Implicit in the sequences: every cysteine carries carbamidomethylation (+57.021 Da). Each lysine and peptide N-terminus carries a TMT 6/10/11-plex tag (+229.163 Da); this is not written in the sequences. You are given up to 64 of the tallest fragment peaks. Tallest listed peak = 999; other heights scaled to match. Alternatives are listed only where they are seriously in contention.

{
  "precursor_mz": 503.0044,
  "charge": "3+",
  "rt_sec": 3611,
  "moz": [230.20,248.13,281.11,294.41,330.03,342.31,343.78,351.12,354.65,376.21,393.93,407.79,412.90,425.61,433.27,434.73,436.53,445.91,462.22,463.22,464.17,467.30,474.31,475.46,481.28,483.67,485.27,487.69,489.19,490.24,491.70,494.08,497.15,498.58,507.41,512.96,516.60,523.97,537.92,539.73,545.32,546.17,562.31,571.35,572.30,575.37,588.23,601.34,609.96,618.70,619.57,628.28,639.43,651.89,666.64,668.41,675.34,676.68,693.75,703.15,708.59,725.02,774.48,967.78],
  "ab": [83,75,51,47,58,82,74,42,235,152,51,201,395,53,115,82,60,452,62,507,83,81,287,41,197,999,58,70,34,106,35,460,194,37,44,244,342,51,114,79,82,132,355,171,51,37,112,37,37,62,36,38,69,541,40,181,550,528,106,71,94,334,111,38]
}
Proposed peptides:
#1 KVQFLGK, 90%
PTMs: only the fixed ones; Theoretical neutral mass: 1505.9902 Da; Explained intensity: 13%
Ions assigned: b3++ at 407.79 | b4++ at 481.28 | precursor-H2O+++ at 497.15 | b2-H2O at 668.41 | y1 at 376.21 | y3 at 546.17 | y2 at 433.27 | b5++ at 537.92 | b2++ at 343.78

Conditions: Organisms in this study: Homo sapiens and Mus musculus. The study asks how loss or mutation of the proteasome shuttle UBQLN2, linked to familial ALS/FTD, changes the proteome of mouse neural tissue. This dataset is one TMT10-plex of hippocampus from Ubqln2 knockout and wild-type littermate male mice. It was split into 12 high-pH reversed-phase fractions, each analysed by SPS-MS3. Conditions of this sample: material: hippocampus; tmt channels: Ubqln2 knockout and wild type littermates mixed; method: TMT10-plex SPS-MS3, Orbitrap Fusion; fraction: 2. Digest: trypsin. Fragmentation used: CID. Fragment tolerance: 0.5 m/z.